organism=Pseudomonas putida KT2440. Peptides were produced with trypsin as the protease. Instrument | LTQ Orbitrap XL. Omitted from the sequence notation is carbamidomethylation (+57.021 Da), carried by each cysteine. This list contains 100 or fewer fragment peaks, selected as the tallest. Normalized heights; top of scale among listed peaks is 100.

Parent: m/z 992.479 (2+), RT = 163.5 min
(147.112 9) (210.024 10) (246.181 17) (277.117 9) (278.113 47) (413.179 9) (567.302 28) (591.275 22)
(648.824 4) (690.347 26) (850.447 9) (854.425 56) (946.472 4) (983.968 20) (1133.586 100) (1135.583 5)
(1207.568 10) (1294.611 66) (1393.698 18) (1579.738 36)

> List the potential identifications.
1) FEKGEVSNFDDVEELVK [almost certain]

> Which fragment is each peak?
y1+ = 147.112, y2+ = 246.181, b2+ = 277.117, b5+ = 591.275, b6+ = 690.347, y15++ = 854.425, y8+ = 946.472, parent-NH3++ = 983.968, y10+ = 1207.568, y11+ = 1294.611, y12+ = 1393.698, y14+ = 1579.738